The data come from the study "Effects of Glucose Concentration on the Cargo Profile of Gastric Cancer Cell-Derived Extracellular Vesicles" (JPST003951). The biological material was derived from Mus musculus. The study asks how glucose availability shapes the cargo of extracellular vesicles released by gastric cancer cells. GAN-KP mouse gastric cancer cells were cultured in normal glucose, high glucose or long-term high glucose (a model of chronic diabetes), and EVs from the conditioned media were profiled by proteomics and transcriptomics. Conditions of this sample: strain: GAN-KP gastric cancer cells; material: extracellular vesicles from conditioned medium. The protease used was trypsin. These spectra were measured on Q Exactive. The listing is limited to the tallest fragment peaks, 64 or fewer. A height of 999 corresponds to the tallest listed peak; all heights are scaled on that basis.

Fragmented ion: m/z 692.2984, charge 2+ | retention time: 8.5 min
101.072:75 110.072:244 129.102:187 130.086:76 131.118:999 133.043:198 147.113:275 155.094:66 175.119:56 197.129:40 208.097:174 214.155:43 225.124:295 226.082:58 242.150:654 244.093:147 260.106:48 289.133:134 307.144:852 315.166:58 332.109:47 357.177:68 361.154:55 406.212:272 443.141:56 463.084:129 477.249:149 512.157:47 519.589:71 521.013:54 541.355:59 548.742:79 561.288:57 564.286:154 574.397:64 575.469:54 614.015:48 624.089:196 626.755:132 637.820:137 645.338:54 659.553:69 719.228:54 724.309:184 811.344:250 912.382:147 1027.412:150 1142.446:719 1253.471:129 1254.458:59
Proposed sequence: LQDDTSC(cam)SAVC(cam)K
Probability correct: 99%
Chemical formula: C53H90N16O23S2; Calculated monoisotopic mass: 1382.5806 Da; Share of listed intensity explained: 62%; Backbone bonds with an ion: 9 of 11; Species: Mus musculus; Stretches of unproven order: L1-Q2, D4-T5
Interpreted peaks: Imm-Q = 101.072, y1-H2O = 129.102, y1-NH3 = 130.086, Imm-C(cam) = 133.043, y1 = 147.113, a2 = 214.155, b2-NH3 = 225.124, b2 = 242.150, internal QD = 244.093, internal VC(cam) = 260.106, y2-H2O = 289.133, y2 = 307.144, internal DDT = 332.109, b3 = 357.177, y3 = 406.212, y4 = 477.249, y5 = 564.286, y11-H2O++ = 626.755, y6 = 724.309, y7 = 811.344, y9 = 1027.412, y10 = 1142.446, y11-NH3 = 1253.471